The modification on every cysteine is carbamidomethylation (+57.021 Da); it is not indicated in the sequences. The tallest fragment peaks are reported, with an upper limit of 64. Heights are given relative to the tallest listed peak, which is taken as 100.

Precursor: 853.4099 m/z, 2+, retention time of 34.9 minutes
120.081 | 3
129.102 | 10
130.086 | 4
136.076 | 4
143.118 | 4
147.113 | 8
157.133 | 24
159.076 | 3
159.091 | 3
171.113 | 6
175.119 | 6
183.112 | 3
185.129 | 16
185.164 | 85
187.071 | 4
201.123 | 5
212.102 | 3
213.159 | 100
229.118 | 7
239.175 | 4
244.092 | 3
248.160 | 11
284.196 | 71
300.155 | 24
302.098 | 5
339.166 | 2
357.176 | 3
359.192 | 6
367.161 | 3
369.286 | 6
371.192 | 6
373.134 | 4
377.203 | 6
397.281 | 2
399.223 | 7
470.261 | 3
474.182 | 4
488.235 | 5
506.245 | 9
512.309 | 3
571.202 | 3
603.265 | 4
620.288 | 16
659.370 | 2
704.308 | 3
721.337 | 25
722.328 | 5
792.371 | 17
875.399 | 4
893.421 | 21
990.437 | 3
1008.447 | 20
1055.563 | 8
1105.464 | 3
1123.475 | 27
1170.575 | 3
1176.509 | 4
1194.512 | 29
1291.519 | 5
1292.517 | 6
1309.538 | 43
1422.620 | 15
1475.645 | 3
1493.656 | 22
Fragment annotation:
ion	m/z
y1	147.113
y2	248.160
y3	377.203
y4	506.245
y5	620.288
y6	721.337
y7	792.371
y8	893.421
y9	1008.447
y10	1123.475
y11	1194.512
y12	1309.538
y13	1422.620
y14	1493.656
b2	213.159
b3	284.196
b4	397.281
b5	512.309
y1-H2O	129.102
y1-NH3	130.086
y3-H2O	359.192
y4-H2O	488.235
y5-NH3	603.265
y6-NH3	704.308
y9-H2O	990.437
y10-H2O	1105.464
y11-H2O	1176.509
y12-H2O	1291.519
y12-NH3	1292.517
y14-H2O	1475.645
a2	185.164
a4	369.286
int(VA-CO)	143.118
int(AL-CO)	157.133
int(DA-CO)	159.076
int(VA)	171.113
int(AL)	185.129
int(DA)	187.071
int(LD-CO)	201.123
int(LD)	229.118
int(NE)	244.092
int(ALD)	300.155
int(DAD)	302.098
int(ALDA)	371.192
int(NEE)	373.134
int(VALD)	399.223
int(TNEE)	474.182
Assignment: LVALDADDTATNEETK
Certainty: confident
Modifications: none; Monoisotopic mass: 1704.8054 Da; Precursor error: -0.1 ppm; Matched intensity: 92%; Bonds covered: 14 of 15; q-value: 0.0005; Source protein: Ferric reductase (FRE3, B7G812); Measured neutral mass: 1704.805 Da; Cleavage: one end was not made by the enzyme

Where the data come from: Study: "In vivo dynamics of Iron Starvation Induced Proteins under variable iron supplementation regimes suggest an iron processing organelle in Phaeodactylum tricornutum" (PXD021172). The sample analysed here came from Phaeodactylum tricornutum. Conditions of this sample: material: cells. Digest: trypsin. Recorded on Q Exactive Plus.